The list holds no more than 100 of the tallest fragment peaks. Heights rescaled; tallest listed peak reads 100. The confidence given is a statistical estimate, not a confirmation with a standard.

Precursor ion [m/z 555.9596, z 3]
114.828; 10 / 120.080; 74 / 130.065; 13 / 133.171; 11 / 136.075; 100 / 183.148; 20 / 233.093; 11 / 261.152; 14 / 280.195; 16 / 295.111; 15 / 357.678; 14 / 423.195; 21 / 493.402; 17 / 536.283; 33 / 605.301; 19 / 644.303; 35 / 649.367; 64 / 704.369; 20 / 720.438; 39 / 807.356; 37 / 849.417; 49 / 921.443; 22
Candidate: DHIGIIPLYYGYNK
Confidence in the match: 90%
Mods: none | Molecular formula: C80H116N18O21 | Calculated mass: 1664.8562 Da | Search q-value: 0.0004 | From protein: asparagine synthase (glutamine-hydrolyzing) (GSPATT00000284001, Q6BFY9) | Position in protein: 147-160
Peak annotations:
- 261.152: y2
- 644.303: y5
- 807.356: y6
- 423.195: b4
- 536.283: b5
- 649.367: b6
- 136.075: imm. Y

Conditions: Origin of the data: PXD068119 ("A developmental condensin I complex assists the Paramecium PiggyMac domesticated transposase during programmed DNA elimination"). The origin of the sample is Paramecium tetraurelia. Peptides were produced with trypsin as the protease. Mass spectrometer used: timsTOF Pro 2.